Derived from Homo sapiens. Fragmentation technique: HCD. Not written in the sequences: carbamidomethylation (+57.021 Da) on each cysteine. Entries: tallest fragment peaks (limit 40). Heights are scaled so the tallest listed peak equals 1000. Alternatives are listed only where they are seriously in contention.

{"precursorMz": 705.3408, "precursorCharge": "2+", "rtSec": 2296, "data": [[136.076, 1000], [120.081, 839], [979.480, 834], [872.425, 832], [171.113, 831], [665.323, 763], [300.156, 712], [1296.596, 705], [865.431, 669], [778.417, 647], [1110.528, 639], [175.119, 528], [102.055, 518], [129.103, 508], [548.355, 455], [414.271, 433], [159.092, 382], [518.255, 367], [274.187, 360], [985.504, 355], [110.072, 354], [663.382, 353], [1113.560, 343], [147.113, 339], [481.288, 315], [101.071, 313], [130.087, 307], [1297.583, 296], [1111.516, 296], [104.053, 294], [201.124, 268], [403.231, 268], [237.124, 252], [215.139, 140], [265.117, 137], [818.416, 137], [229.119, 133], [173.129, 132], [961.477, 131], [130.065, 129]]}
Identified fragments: immonium F = 120.081, y8 = 979.480, b2 = 171.113, y5 = 665.323, b3 = 300.156, y11 = 1296.596, y7 = 865.431, y6 = 778.417, y9 = 1110.528, y1 = 175.119, immonium E = 102.055, y4 = 518.255, y2 = 274.187, immonium M = 104.053, internal SL = 201.124, y3 = 403.231, internal EV = 229.119, internal SL-CO = 173.129, y8-H2O = 961.477
Peptide call: IGEMNSLFDEVR (99%)
Calculated mass: 1408.6657 Da
Intensity explained: 56%
Backbone bonds with an ion: 11 of 11
Protein: Syntaxin-18 (STX18, Q9P2W9)
Residues: 243-254
Species: Homo sapiens
Measured neutral mass: 1408.667 Da